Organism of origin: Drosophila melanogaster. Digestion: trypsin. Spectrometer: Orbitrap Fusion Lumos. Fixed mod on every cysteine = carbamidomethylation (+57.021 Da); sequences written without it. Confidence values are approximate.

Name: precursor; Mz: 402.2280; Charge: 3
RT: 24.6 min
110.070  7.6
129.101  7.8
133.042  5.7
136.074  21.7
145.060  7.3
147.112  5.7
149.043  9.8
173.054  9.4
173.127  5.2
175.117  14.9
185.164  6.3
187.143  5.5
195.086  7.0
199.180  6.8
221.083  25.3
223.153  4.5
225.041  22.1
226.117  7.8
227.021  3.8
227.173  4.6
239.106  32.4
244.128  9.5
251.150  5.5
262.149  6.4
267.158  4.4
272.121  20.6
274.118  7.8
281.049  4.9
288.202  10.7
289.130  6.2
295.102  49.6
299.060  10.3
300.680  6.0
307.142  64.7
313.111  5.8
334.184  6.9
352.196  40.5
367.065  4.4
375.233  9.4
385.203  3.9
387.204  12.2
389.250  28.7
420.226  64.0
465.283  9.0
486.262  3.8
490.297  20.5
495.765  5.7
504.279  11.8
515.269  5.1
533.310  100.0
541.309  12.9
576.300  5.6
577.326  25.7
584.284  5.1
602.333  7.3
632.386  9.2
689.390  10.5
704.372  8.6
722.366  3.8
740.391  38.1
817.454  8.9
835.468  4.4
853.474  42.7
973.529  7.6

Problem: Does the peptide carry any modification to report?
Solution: No, none.

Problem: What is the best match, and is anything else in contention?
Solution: ITHIYSTTLR
Confidence: 0.99

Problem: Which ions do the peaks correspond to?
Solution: y1 at 175.117, y2 at 288.202, y3 at 389.250, y4 at 490.297, y5 at 577.326, y6 at 740.391, y7 at 853.474, y8++ at 495.765, b3 at 352.196, b4 at 465.283, y7-H2O at 835.468, b3-H2O at 334.184, a2 at 187.143, immonium H at 110.070, immonium Y at 136.074

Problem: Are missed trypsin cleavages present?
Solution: No.

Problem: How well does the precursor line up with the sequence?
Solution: The calculated m/z equals 402.2277; accordingly, the error equals +0.8 ppm.

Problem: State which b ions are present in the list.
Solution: b3 and b4.